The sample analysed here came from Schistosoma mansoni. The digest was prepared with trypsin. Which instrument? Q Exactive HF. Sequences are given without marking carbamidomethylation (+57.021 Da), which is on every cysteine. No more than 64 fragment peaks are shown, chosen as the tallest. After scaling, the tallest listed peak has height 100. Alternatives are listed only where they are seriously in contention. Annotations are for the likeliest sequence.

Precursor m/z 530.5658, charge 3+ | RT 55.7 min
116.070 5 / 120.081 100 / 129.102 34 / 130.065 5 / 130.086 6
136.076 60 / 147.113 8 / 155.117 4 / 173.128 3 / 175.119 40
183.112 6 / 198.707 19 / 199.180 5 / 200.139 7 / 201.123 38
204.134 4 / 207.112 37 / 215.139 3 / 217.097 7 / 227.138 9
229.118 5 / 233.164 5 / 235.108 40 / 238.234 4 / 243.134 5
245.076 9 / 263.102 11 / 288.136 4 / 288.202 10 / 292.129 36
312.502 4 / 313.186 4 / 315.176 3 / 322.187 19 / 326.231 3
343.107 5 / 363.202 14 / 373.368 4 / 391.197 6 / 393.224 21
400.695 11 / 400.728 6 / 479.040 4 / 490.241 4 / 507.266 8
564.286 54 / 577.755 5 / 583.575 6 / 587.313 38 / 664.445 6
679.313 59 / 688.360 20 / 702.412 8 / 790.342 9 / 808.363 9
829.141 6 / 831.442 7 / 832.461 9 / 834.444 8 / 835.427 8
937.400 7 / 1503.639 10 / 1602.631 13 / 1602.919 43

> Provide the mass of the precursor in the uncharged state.
1588.676 Da, found by subtracting 1.00728 from the m/z and multiplying the difference by 3.

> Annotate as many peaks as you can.
| m/z | ion |
|---|---|
| 175.12 | y1 +R |
| 322.19 | y2 +F |
| 393.22 | y3 +A |
| 507.27 | y4 +N |
| 564.29 | y5 +G |
| 679.31 | y6 +D |
| 808.36 | y7 +E |
| 937.40 | y8 +E |
| 235.11 | b2 +AY |
| 292.13 | b3 +G |
| 391.20 | b4 +V |
| 490.24 | y4-NH3 |
| 790.34 | y7-H2O |
| 217.10 | b2-H2O |
| 207.11 | a2 |
| 363.20 | a4 |
| 245.08 | internal-DE |
| 263.10 | internal-FD |
| 120.08 | imm(F) |
| 136.08 | imm(Y) |

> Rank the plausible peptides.
AYGVFDEEDGNAFR
Conf.: 99%
Other contenders: none

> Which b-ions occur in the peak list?
b2, b3 and b4.

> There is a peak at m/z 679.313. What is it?
Ion y6 is the peak at m/z 679.313: the last 6 residues (DGNAFR), charge 1+.

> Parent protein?
Thioredoxin peroxidase (TPx-1, O97161), residues 111 to 124 (other genes whose proteins hold it: 1).

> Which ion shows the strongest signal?
m/z 120.081 is identified as imm(F), representing the immonium ion of phenylalanine.